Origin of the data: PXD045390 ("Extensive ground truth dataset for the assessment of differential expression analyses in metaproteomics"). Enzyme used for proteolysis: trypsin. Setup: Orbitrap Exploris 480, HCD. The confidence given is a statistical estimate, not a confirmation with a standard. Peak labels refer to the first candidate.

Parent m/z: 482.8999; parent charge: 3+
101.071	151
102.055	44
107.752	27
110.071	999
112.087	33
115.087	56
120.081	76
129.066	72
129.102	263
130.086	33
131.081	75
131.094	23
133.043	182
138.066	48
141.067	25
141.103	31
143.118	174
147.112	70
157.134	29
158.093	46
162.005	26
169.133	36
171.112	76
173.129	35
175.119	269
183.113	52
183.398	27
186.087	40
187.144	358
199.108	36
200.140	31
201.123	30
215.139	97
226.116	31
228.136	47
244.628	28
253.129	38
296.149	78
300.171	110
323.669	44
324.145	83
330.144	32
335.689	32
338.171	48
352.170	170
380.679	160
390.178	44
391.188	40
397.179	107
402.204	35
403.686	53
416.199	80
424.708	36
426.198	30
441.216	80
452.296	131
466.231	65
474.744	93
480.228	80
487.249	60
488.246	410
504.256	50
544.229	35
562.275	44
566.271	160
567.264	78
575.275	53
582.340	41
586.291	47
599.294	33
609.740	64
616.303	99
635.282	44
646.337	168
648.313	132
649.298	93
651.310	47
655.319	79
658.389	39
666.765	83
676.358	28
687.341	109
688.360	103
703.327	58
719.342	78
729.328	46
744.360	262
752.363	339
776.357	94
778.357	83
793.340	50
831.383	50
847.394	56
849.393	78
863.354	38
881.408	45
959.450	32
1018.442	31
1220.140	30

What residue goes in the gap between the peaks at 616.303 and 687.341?
Delta = 71.038; match: alanine (A) (residue mass 71.037).

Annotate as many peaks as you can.
175.12 -> y(1) | 391.19 -> y(3) | 488.25 -> y(4) | 244.63 -> y(4)(2+) | 616.30 -> y(5) | 687.34 -> y(6) | 744.36 -> y(7) | 881.41 -> y(8) | 441.22 -> y(8)(2+) | 562.28 -> y(10)(2+) | 655.32 -> y(11)(2+) | 324.15 -> b(2) | 566.27 -> b(4) | 703.33 -> b(5) | 352.17 -> b(5)(2+) | 380.68 -> b(6)(2+) | 831.38 -> b(7) | 416.20 -> b(7)(2+) | 959.45 -> b(8) | 480.23 -> b(8)(2+) | 158.09 -> y(1)-NH3 | 296.15 -> a(2) | 101.07 -> Imm-Q | 102.06 -> Imm-E | 110.07 -> Imm-H | 112.09 -> Imm-R-NH3

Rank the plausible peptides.
HWIEHGAQPTDR
P(correct): 99%
Other candidates: -

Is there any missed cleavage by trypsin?
None.

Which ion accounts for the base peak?
For m/z 110.071, the assignment is Imm-H: the immonium ion of histidine.